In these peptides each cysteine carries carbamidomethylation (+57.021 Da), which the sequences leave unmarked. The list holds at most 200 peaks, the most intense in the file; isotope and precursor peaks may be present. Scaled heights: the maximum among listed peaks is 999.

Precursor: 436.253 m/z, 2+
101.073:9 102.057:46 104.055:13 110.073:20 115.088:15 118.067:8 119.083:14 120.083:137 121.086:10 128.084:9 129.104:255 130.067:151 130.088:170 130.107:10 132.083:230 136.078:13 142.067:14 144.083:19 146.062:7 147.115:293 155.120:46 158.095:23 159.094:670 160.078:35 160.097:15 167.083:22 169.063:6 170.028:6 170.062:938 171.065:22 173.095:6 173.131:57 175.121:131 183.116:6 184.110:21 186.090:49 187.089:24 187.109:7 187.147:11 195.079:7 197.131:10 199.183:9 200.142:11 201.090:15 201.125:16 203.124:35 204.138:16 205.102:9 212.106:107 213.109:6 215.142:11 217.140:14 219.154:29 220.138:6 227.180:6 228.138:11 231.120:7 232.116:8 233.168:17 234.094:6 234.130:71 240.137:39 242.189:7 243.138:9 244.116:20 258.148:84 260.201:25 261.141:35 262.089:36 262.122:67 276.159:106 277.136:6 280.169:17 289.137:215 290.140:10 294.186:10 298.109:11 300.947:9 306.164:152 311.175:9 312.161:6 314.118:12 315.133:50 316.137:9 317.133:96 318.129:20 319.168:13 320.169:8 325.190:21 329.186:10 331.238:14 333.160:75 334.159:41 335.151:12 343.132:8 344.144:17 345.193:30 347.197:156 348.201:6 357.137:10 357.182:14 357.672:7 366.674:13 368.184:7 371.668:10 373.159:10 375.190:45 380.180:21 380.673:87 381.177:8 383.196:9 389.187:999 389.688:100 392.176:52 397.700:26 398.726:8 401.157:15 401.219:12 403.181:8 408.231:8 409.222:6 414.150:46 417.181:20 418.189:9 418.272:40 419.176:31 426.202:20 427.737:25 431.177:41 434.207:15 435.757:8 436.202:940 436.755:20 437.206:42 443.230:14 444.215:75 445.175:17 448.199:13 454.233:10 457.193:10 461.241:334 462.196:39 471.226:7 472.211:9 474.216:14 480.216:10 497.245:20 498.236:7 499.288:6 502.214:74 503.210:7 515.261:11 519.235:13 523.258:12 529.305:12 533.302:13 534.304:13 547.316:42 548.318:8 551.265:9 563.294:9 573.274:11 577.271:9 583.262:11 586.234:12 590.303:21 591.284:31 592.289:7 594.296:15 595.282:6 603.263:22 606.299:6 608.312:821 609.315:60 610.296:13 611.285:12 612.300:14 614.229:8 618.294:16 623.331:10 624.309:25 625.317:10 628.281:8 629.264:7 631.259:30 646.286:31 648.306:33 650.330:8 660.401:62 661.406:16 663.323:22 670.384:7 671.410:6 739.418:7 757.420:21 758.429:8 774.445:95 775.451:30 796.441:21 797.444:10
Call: PNIESAIK
Match probability: 90%
Chemical formula: C38H66N10O13
Matched intensity: 13%
Bond coverage: 7 of 7
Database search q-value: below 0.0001
Observed mass: 870.491 Da
Order not fixed by the main ion series: none
Fragment assignments: 102.057 [E immonium], 129.104 [y1-H2O], 130.088 [y1-NH3], 130.107 [y1-H2O 13C], 147.115 [y1], 184.110 [a2], 195.079 [b2-NH3], 201.125 [y4-NH3++], 212.106 [b2], 213.109 [b2 13C], 242.189 [y2-H2O], 260.201 [y2], 325.190 [b3], 331.238 [y3], 418.272 [y4], 427.737 [prec-NH3++], 454.233 [b4], 523.258 [b5-H2O], 529.305 [y5-H2O], 547.316 [y5], 548.318 [y5 13C], 594.296 [b6-H2O], 595.282 [b6-NH3], 660.401 [y6], 661.406 [y6 13C], 757.420 [y7-NH3], 758.429 [y7-NH3 13C], 774.445 [y7], 775.451 [y7 13C]

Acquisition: Digested with trypsin. Which instrument and fragmentation? Q Exactive HF-X and HCD.